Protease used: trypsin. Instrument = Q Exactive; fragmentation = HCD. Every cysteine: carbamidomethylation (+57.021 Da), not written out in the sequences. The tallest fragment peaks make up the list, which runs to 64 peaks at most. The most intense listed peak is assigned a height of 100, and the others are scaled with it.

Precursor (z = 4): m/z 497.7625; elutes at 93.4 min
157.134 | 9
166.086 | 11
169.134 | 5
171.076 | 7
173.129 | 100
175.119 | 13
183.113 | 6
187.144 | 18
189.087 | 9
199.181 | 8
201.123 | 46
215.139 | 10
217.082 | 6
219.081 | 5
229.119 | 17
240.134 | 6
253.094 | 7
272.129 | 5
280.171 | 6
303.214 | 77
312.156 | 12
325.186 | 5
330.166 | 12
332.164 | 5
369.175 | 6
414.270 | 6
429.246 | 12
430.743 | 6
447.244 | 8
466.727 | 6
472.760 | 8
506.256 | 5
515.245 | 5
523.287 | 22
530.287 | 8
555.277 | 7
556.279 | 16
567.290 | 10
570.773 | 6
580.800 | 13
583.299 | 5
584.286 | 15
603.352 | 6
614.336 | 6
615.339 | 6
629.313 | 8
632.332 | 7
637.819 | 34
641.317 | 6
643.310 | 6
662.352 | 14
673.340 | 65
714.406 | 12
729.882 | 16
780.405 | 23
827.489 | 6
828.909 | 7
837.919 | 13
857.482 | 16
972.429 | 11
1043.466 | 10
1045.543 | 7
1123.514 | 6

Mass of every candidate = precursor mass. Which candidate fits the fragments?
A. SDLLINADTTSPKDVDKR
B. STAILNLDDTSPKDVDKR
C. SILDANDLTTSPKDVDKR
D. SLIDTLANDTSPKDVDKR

Answer: D

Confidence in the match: 99%
Interpreted peaks: TS-H2O internal (171.08); a2 (173.13); y1 (175.12); b2-H2O (183.11); TL-CO internal (187.14); TS internal (189.09); b2 (201.12); TL internal (215.14); DT internal (217.08); ID internal (229.12); y2 (303.21); IDT-H2O internal (312.16); IDT internal (330.17); y7++ (429.25); y8++ (472.76); y9++ (523.29); b5 (530.29); PKDVD internal (555.28); y10++ (580.80); y11-NH3++ (629.31); y5 (632.33); y11++ (637.82); y12++ (673.34); b7 (714.41); y13++ (729.88); y14++ (780.41); y15-H2O++ (828.91); y15++ (837.92); y7 (857.48)